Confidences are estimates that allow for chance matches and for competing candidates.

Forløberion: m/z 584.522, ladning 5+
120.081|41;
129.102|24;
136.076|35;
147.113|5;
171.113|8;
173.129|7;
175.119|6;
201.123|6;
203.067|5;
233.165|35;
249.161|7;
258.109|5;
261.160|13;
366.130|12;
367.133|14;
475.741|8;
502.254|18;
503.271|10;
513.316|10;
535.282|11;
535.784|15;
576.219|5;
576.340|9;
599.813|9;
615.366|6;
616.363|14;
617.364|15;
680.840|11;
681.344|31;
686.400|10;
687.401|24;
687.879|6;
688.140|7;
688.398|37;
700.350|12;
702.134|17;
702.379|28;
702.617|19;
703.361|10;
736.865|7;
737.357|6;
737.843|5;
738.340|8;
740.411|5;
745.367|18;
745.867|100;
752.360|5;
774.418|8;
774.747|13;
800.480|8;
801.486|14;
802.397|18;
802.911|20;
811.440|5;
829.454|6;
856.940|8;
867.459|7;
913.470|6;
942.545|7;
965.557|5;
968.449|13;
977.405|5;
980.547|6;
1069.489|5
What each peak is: [(129.10, "y1-H2O"), (147.11, "y1"), (171.11, "b2"), (502.25, "y4"), (687.40, "b14-H2O^2+"), (700.35, "y6"), (740.41, "b22^3+"), (774.42, "y22^3+"), (774.75, "y22^3+ iso1"), (856.94, "y16^2+"), (867.46, "b9"), (913.47, "y17^2+"), (980.55, "b10")]
Potential peptides: {"IGAEVKPGDILIGKITPKGESDPTPEEK": "highly likely, 90%"}
Modified residues: none; Chemical formula: C129H216N32O44; Calculated mass: 2917.5648 Da; Matched intensity: 16%; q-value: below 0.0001; Protein: DNA-directed RNA polymerase subunit beta (rpoB, F0RA30); Order not fixed by the main ion series: I1-G2, A3-K6, P7-D9, G13-D22, P23-T24, P25-E27

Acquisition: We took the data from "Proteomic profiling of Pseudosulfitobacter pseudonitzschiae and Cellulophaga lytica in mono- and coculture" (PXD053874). The study's record names Cellulophaga lytica and Pseudosulfitobacter pseudonitzschiae. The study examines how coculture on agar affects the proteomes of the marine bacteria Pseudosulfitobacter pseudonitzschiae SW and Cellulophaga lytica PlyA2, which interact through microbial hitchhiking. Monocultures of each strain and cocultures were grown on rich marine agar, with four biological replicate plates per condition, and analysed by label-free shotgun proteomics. Recorded for this sample: material: cells from agar colonies; medium: RMAR agar (1.2% agar). Enzymatic digestion was performed using trypsin. Which instrument and fragmentation? Orbitrap Exploris 480 and HCD.